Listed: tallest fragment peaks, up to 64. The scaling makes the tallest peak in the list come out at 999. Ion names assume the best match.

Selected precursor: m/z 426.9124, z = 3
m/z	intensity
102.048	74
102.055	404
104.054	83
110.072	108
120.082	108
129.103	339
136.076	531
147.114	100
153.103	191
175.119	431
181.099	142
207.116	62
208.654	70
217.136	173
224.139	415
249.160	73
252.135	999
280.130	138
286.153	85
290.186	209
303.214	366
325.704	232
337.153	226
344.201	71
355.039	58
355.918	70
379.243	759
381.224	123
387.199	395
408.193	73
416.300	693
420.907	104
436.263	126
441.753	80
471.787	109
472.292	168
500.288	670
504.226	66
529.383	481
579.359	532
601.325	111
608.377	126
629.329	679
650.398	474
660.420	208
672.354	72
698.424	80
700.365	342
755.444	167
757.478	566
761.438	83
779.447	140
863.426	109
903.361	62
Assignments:
- 102.055: immonium E
- 136.076: immonium Y
- 175.119: y1
- 208.654: y3++
- 286.153: b2
- 290.186: y4++
- 303.214: y2
- 325.704: y5++
- 381.224: y6-H2O++
- 387.199: b3
- 416.300: y3
- 420.907: parent-H2O+++
- 472.292: a4
- 500.288: b4
- 579.359: y4
- 629.329: b5
- 650.398: y5
- 700.365: b6
- 761.438: y6-H2O
- 779.447: y6
- 863.426: b7
Proposed peptide: RETLEAYIKR 99%
Molecular formula: C56H95N17O17 | Precursor error: +4.8 ppm | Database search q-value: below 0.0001 | Order not shown by the fragments: R1-E2

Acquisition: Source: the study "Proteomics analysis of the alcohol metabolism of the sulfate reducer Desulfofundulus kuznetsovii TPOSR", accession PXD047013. The material is from Desulfofundulus sp. TPOSR. Sample details: strain: TPOSR (DSM 110707); genome: GCF_011393055.1; material: cells; treatment: lactate (20 mM) as electron donor; time: mid-exponential phase. Proteolytic enzyme: trypsin. Instrument: Orbitrap Exploris 480 (fragmentation by HCD).